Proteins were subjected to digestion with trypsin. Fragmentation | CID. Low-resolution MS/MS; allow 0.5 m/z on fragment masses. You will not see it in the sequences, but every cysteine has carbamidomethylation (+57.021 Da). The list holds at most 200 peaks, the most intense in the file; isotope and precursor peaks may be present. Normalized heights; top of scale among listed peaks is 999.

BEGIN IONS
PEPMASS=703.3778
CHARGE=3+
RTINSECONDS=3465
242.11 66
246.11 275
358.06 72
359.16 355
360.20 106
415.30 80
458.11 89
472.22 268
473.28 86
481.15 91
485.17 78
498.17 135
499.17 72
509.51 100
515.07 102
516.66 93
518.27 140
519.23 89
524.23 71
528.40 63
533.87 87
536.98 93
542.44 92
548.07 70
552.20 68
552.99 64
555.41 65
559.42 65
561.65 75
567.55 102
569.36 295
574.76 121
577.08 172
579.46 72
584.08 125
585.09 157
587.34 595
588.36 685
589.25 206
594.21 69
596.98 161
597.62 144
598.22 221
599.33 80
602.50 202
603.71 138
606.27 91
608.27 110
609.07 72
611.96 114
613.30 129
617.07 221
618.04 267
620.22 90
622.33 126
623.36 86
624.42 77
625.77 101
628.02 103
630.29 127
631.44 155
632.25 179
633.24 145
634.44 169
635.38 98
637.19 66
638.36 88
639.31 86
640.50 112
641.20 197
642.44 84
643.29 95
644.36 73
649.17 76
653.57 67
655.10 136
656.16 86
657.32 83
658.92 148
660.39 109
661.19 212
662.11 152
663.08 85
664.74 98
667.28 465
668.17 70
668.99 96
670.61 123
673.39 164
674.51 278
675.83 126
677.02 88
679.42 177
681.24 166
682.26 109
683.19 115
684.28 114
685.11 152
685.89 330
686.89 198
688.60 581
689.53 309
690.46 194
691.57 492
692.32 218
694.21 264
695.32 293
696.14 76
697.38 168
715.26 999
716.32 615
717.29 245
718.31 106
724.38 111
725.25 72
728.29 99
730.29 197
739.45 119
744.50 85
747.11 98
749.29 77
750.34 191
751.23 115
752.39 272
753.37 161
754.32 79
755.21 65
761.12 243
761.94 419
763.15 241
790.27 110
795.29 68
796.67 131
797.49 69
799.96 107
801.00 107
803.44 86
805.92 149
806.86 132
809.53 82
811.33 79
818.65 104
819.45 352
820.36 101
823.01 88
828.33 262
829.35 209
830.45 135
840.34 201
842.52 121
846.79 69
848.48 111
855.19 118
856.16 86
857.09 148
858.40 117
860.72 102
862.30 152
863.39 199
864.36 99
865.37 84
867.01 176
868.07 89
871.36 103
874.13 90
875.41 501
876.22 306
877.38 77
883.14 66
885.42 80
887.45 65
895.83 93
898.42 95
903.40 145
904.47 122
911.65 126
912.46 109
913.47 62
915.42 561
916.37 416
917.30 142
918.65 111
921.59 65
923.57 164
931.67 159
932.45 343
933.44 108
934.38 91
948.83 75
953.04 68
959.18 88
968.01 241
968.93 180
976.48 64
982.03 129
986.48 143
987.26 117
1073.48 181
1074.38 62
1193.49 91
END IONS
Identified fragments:
* 242.11 = b2
* 246.11 = y2
* 359.16 = y3
* 360.20 = y3 M+1
* 472.22 = y4
* 473.28 = y4 M+1
* 498.17 = b4
* 561.65 = b9++
* 587.34 = y5
* 588.36 = b10-H2O++
* 643.29 = b5-H2O
* 661.19 = b5
* 715.26 = y6
* 724.38 = y13++
* 805.92 = y14++
* 828.33 = y7
* 858.40 = b7-NH3
* 875.41 = b7 or b15++
* 915.42 = y8
* 916.37 = y8 M+1
* 932.45 = b16++
* 986.48 = y9
* 1073.48 = y10
* 1074.38 = y10 M+1
* 1193.49 = b10
Ranking:
1. LKQQYTLCSASLQDIIAR, 99%
Modified residues: only the fixed ones | Elemental formula: C91H154N26O29S | Calculated monoisotopic mass: 2107.1096 Da | Error: +0.9 ppm | Matched intensity: 22% | Cleavages seen: 12 of 17 | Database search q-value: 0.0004 | Precursor neutral mass: 2107.112 Da | Order taken from the database: L1-K2, T6-C8, A17-R18